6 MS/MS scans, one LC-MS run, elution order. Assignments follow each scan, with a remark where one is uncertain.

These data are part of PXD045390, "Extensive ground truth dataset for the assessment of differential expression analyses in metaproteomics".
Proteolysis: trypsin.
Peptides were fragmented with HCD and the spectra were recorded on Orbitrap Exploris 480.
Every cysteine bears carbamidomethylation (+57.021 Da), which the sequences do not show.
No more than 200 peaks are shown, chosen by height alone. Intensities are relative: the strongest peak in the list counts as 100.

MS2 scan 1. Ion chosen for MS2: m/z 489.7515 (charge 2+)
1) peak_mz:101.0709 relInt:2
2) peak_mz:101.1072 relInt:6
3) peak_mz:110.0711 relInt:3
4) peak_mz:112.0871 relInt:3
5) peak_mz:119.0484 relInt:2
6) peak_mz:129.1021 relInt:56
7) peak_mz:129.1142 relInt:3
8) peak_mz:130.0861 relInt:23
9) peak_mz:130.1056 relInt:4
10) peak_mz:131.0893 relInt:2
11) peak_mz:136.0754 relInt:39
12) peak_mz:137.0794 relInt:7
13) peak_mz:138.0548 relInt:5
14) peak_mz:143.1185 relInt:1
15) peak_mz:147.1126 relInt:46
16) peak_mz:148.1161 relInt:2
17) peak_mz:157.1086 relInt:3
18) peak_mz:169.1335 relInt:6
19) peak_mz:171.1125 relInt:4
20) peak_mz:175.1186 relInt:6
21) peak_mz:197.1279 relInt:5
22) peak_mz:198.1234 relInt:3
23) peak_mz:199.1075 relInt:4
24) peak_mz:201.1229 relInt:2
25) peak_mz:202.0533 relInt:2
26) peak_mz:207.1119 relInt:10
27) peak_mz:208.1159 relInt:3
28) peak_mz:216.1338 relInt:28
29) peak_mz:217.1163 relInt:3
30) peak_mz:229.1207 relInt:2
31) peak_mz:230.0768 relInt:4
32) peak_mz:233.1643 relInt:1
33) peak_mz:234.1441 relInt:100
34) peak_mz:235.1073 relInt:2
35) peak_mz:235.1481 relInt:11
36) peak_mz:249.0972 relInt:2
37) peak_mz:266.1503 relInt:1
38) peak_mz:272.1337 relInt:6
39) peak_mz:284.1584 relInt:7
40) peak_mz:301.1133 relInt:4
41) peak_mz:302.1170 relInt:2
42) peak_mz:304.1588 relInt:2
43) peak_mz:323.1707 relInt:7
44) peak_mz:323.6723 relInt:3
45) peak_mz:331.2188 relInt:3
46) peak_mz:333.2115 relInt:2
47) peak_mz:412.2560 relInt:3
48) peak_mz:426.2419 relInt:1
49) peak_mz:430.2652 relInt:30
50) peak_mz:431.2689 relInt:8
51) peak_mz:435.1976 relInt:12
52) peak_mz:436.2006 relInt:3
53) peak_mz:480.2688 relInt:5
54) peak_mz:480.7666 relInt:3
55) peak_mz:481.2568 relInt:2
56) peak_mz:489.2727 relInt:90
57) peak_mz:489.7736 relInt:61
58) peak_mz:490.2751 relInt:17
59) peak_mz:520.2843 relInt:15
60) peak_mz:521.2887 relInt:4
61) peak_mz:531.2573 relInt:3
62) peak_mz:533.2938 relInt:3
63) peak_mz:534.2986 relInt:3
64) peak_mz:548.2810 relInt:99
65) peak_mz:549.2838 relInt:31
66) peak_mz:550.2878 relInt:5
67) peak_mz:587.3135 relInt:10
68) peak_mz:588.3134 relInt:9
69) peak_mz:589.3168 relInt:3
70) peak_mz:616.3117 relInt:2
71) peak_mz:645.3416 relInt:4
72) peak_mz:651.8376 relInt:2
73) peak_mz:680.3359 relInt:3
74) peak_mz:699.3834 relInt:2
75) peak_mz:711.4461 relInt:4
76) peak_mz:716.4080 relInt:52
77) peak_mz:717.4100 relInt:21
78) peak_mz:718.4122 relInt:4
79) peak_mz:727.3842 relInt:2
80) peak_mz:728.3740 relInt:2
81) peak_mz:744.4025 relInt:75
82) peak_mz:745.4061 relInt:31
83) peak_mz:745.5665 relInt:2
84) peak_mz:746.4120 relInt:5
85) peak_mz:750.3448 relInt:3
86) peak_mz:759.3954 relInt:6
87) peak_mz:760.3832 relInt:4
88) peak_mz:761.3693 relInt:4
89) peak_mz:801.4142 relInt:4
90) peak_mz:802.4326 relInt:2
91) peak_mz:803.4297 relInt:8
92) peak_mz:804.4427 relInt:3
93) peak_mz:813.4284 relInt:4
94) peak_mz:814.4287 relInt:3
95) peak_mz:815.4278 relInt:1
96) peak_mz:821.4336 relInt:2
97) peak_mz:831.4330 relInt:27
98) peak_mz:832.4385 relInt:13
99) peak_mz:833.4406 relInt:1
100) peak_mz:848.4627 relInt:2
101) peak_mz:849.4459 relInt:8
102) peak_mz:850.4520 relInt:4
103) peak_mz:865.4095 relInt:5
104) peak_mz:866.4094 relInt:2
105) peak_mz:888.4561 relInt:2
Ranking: unassigned
Part of the spectrum fits: RDYIPVSK [z=2] - 147.11 y1, 234.14 y2, 272.13 b2, 333.21 y3, 430.27 y4, 435.20 b3, 548.28 b4, 744.40 b6, 831.43 b7

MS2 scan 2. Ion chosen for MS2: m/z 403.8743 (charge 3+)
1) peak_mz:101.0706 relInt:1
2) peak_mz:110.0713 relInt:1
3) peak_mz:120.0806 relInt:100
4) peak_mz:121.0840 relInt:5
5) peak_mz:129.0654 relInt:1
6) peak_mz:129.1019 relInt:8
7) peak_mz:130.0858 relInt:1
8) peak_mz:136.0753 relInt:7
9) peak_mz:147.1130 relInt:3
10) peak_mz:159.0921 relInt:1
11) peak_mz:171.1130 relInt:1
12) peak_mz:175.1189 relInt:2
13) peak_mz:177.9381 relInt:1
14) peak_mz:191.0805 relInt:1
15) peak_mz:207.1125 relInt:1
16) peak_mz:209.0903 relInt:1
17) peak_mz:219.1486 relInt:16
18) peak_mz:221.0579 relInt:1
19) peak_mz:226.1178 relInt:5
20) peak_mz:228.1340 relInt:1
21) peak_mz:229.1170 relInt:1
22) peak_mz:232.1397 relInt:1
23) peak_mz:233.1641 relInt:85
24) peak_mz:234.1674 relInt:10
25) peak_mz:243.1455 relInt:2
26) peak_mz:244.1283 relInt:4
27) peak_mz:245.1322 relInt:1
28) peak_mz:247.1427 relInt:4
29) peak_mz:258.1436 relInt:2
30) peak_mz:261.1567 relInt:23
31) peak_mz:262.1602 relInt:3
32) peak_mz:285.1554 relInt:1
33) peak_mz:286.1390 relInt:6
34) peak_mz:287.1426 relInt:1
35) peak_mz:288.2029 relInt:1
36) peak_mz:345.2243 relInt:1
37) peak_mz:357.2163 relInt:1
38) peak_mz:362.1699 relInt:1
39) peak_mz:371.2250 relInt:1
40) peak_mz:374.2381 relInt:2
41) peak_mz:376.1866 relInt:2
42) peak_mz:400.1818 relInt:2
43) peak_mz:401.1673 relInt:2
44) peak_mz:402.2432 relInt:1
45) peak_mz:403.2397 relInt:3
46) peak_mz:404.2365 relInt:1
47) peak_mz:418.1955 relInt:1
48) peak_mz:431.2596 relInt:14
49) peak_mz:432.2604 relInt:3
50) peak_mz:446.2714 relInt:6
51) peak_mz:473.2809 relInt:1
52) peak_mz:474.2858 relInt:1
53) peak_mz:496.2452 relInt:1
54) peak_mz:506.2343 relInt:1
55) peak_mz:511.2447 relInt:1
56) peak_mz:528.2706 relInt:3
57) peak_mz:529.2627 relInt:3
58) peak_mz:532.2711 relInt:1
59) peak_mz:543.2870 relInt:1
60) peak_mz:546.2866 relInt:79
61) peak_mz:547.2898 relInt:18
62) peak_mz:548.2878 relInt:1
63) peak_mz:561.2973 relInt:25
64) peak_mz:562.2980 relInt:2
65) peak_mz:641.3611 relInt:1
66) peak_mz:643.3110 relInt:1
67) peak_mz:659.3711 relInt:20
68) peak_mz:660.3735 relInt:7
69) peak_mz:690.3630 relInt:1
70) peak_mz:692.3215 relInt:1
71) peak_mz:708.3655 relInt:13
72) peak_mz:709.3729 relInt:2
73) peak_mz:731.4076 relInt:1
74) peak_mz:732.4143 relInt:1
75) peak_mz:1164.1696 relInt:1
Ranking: no peptide assigned
Part of the spectrum fits: FIDGLNK [z=2] - 147.11 y1, 261.16 y2, 374.24 y3, 376.19 b3, 431.26 y4, 546.29 y5, 659.37 y6

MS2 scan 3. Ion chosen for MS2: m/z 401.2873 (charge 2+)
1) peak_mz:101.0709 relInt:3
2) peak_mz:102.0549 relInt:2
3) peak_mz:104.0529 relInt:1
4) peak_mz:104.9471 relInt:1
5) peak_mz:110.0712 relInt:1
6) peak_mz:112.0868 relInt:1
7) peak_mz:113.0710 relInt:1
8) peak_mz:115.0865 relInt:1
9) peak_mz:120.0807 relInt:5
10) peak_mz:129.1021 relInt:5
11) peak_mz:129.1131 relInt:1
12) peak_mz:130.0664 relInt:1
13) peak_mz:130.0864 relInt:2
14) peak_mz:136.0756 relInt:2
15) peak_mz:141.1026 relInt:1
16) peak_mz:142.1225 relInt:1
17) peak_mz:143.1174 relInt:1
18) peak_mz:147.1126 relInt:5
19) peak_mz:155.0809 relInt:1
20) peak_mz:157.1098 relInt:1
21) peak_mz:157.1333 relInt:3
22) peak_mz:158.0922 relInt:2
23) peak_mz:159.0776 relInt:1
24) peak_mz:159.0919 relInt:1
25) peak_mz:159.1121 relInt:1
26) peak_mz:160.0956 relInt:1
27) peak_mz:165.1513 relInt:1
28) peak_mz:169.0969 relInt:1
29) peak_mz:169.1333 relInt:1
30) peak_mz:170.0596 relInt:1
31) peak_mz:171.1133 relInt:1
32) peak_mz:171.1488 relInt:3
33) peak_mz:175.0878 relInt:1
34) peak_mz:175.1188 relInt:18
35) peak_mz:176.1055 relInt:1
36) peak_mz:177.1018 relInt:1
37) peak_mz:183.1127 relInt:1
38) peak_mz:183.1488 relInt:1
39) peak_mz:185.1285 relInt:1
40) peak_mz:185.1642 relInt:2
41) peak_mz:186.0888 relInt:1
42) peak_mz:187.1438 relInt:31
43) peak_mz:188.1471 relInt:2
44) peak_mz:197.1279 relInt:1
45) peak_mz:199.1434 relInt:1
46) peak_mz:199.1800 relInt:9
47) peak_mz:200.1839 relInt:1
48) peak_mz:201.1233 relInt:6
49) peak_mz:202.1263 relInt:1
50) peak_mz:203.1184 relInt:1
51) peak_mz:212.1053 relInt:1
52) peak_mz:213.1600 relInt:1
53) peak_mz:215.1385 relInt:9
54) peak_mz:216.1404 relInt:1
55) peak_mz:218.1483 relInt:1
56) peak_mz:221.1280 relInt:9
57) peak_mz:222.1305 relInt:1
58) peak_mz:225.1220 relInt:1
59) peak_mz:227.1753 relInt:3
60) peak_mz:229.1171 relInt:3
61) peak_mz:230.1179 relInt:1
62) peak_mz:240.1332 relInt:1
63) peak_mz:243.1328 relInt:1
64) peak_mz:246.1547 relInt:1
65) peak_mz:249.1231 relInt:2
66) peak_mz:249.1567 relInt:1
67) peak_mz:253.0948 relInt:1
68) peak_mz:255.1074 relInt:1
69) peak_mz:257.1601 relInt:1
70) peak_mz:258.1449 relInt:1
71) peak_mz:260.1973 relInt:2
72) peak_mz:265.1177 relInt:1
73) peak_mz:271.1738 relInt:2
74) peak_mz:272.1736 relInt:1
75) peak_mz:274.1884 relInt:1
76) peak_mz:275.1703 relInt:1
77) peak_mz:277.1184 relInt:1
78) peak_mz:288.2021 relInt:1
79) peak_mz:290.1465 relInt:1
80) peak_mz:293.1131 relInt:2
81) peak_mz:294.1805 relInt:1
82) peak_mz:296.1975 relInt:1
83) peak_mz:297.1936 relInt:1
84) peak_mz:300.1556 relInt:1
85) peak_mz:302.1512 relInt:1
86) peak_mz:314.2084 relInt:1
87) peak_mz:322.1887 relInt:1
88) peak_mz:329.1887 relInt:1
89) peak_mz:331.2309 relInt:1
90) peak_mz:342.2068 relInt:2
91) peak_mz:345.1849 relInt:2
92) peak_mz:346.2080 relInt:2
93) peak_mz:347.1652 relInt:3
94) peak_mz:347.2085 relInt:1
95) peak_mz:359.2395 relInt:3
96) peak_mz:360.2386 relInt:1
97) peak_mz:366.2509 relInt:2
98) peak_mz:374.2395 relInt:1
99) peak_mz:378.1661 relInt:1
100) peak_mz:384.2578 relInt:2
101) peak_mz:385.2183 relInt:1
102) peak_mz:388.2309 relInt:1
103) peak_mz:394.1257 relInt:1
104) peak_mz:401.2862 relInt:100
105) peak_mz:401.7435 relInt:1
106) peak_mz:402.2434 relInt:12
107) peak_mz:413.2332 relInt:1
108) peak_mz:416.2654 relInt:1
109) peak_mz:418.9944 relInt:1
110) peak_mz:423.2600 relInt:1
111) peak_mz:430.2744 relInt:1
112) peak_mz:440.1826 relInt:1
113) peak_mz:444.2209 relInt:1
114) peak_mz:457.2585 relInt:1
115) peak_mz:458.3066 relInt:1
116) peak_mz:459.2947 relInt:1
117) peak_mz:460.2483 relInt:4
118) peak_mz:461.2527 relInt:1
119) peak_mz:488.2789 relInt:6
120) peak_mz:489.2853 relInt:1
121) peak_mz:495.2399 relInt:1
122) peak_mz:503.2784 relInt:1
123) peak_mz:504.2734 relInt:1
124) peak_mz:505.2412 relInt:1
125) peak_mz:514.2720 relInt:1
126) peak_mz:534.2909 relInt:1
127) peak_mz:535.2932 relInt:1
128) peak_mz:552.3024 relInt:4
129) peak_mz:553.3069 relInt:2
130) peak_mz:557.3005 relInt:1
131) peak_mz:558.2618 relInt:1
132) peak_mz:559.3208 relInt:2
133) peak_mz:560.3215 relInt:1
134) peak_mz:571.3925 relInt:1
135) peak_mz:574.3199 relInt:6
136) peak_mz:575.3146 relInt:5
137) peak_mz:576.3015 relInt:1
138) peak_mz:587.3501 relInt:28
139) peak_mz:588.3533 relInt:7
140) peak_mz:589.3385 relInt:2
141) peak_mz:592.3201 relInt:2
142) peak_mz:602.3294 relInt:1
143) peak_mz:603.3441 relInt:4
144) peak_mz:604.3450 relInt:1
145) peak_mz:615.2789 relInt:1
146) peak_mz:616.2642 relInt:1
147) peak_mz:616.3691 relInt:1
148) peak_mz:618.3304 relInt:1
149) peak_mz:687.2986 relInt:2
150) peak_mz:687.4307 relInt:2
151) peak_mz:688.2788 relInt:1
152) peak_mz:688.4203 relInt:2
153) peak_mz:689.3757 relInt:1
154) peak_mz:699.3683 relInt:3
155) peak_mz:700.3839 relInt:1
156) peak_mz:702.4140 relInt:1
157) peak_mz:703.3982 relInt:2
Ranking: none found

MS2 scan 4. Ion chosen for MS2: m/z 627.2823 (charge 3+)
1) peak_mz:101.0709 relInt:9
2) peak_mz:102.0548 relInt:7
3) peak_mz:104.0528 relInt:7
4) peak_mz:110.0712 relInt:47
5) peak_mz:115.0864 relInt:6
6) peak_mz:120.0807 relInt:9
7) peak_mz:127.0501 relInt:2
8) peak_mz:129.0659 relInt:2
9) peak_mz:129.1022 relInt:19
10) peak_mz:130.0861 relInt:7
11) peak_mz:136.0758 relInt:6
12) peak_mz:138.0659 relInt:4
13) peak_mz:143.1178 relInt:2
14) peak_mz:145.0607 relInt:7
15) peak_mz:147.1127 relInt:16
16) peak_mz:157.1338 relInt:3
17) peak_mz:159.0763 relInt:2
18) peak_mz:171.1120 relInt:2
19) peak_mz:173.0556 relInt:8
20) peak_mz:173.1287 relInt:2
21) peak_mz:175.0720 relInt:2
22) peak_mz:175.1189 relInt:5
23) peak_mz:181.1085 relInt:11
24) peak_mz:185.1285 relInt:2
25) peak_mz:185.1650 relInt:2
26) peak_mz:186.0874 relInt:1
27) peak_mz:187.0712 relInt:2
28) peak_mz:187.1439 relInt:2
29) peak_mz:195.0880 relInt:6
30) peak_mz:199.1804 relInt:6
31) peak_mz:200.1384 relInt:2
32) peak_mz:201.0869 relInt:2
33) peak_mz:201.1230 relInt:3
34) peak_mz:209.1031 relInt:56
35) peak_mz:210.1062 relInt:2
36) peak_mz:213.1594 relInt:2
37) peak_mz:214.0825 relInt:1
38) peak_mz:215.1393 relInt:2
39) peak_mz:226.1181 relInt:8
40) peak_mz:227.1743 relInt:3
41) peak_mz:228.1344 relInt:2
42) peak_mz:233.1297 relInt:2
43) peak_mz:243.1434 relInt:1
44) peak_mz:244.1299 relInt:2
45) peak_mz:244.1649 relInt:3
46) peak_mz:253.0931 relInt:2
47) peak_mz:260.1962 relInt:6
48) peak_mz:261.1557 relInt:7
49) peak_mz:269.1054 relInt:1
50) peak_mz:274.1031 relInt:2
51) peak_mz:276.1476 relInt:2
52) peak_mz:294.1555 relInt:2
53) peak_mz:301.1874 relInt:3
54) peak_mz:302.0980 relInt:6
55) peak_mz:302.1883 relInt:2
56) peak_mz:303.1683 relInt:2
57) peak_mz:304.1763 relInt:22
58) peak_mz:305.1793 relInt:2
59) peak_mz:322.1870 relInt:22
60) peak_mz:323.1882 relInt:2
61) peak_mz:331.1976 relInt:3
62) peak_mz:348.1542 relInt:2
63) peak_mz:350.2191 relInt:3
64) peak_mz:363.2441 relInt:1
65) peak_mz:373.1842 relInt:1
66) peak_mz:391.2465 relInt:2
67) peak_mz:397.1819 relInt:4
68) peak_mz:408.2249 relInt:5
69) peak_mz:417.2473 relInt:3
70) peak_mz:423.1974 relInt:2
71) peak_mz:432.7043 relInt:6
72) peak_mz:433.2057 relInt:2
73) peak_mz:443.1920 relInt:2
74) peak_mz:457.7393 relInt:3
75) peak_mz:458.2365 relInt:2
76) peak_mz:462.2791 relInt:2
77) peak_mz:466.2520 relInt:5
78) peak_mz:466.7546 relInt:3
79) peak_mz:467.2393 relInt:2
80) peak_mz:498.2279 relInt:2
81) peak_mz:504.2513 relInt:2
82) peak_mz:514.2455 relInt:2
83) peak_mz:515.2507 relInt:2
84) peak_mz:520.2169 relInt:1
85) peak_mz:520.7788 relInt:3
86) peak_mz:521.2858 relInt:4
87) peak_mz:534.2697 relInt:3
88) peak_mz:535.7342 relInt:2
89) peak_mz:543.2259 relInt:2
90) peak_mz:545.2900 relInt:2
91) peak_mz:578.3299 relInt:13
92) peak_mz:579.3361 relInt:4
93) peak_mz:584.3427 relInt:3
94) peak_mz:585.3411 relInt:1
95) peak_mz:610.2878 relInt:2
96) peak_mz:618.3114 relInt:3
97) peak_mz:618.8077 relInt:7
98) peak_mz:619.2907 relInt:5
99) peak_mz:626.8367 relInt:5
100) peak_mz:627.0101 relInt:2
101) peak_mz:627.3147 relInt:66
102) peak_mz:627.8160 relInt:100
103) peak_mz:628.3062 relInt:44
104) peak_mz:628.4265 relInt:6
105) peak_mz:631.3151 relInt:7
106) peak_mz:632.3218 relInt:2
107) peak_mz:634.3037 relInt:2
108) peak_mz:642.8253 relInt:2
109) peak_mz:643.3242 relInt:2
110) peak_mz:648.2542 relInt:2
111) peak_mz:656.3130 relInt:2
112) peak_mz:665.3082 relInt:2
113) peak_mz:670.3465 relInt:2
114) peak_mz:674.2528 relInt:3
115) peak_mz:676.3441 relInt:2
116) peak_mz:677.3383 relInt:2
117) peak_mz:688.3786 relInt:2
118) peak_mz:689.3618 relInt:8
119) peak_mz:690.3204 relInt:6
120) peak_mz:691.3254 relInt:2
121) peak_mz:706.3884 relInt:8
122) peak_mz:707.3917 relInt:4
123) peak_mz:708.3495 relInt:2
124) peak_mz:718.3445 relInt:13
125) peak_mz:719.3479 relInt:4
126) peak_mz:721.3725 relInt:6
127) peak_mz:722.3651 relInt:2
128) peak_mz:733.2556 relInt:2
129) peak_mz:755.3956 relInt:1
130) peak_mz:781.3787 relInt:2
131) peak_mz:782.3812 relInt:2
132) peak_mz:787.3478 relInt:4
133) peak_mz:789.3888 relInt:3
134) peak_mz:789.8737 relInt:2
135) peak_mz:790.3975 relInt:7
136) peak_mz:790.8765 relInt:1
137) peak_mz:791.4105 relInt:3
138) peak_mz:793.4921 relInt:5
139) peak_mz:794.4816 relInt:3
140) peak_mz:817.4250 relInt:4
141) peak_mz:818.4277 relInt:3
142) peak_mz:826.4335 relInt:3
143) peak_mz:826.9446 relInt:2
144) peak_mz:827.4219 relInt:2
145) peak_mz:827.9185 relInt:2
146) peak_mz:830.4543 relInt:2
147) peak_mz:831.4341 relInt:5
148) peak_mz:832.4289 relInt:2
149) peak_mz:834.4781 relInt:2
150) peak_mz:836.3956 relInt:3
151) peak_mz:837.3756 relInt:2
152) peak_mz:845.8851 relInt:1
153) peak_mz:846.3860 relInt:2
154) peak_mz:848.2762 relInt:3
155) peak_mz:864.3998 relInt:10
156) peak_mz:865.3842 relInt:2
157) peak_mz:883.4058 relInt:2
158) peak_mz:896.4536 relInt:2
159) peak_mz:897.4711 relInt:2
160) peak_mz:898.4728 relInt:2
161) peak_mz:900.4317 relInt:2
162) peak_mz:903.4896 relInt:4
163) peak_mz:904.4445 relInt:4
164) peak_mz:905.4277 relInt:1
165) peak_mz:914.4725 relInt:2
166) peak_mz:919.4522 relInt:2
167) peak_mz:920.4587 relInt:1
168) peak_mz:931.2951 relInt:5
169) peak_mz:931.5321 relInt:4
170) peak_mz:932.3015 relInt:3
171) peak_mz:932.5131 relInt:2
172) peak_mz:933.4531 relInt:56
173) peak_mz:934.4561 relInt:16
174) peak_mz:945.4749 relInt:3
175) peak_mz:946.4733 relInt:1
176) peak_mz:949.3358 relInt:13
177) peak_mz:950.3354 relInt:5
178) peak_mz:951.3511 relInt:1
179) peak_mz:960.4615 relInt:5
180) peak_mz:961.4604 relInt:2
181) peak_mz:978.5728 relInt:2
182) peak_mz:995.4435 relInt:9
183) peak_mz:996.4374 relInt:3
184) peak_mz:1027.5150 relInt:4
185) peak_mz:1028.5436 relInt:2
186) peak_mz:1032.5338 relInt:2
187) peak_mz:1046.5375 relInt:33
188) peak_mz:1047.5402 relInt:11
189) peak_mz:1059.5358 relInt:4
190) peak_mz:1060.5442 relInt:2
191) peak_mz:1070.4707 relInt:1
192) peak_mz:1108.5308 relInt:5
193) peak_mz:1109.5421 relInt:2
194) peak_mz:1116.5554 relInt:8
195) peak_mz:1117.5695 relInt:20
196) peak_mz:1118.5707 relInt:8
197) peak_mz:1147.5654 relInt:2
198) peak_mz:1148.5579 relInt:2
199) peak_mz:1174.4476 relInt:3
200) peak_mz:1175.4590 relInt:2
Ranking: unassigned
Part of the spectrum fits: HALPDMQAMLK [z=2] - 147.11 y1, 209.10 b2, 260.20 y2, 322.19 b3, 534.27 b5, 665.31 b6, 721.37 y6, 836.40 y7, 864.40 b8, 933.45 y8, 995.44 b9, 1046.54 y9, 1108.53 b10, 1117.57 y10

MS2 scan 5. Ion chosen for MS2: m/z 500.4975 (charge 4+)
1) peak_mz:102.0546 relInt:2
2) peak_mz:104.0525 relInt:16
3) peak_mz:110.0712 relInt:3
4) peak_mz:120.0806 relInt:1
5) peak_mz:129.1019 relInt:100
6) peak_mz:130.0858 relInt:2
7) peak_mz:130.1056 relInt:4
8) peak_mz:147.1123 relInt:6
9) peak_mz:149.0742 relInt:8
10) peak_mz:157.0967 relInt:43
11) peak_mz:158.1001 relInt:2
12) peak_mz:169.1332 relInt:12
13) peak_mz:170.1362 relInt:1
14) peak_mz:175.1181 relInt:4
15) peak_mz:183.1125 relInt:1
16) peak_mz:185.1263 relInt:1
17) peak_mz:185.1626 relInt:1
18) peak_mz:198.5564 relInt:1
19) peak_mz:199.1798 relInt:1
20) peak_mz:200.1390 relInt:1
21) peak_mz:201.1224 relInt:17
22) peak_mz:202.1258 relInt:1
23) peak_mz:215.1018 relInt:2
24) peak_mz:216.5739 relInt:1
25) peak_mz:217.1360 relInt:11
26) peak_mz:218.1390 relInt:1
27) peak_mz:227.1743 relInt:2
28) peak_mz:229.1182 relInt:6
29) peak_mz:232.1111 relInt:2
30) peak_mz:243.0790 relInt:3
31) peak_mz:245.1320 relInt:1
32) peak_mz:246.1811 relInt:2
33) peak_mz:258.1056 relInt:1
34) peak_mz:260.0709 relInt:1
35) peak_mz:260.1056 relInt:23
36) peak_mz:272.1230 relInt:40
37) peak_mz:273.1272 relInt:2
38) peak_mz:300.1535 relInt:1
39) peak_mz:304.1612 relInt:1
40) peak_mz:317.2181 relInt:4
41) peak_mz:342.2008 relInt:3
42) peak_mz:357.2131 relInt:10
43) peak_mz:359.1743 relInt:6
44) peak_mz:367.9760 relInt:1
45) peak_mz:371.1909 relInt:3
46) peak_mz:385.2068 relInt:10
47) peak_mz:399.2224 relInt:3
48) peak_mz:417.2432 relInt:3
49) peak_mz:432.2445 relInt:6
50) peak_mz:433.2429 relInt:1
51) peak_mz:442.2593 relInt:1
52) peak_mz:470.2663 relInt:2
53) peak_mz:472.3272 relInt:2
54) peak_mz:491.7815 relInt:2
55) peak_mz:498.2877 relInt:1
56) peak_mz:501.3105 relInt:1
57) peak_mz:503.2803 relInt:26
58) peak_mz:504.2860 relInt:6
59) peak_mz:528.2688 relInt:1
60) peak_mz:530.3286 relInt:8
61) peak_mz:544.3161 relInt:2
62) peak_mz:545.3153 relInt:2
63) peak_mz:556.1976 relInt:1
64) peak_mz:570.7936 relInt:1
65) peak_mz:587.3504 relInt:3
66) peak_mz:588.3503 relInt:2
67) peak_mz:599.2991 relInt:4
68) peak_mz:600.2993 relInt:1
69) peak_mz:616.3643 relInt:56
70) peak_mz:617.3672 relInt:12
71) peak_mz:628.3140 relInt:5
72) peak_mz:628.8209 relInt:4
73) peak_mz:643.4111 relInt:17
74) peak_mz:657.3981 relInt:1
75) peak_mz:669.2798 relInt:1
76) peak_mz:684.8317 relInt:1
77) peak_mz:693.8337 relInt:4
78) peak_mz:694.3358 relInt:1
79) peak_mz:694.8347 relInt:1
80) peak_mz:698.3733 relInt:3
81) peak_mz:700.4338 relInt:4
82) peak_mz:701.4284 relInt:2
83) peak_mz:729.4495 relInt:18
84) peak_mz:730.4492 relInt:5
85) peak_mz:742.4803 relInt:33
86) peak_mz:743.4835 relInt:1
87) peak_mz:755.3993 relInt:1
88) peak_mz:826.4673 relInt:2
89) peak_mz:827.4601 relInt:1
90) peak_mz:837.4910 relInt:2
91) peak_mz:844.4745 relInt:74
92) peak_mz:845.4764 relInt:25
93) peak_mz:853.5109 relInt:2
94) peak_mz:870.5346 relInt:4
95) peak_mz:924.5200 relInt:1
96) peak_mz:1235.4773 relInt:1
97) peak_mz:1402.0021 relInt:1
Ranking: none found
Part of the spectrum fits: GVDILADAVK [z=2] - 147.11 y1, 157.10 b2, 246.18 y2, 272.12 b3, 317.22 y3, 385.21 b4, 432.24 y4, 503.28 y5, 616.36 y6, 729.45 y7, 844.47 y8

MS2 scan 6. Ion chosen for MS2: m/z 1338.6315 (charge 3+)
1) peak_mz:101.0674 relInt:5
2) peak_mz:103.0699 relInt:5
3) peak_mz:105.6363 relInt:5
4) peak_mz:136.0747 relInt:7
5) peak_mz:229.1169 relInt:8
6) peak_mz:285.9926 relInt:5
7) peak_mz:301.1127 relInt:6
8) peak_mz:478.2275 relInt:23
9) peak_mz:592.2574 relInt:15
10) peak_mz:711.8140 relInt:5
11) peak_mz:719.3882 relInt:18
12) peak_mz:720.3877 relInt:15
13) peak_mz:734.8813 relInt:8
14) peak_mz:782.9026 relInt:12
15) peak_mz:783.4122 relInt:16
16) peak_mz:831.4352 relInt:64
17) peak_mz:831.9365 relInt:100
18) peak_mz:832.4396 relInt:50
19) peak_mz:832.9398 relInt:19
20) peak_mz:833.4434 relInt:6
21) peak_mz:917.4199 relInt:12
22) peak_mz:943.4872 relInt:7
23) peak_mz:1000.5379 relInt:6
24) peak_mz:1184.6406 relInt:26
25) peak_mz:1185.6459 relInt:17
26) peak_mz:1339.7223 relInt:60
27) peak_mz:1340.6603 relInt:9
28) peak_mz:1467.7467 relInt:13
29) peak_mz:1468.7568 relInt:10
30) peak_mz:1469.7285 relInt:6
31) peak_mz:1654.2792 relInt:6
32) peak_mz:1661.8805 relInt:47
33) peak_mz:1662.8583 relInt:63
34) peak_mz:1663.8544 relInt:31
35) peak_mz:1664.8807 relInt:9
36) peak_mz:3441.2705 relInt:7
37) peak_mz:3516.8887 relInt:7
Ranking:
- DIFDTPDLNTTDDEIANGEYIPPPGEPSPLAPFTAQR (fairly high)
Fragment assignments: 719.39 y6, 1000.54 y9, 1184.64 y11, 1467.75 y14, 782.90 y15(2+), 1661.88 y16, 831.44 y16(2+), 229.12 b2, 592.26 b5, 917.42 b8, 1654.28 y31-H2O(2+), 301.11 int NGE, 478.23 int PPPGE, 136.07 Imm-Y, 720.39 y6 M+1, 831.94 y16(2+) M+1, 832.44 y16(2+) M+2, 832.94 y16(2+) M+3, 1185.65 y11 M+1, 1468.76 y14 M+1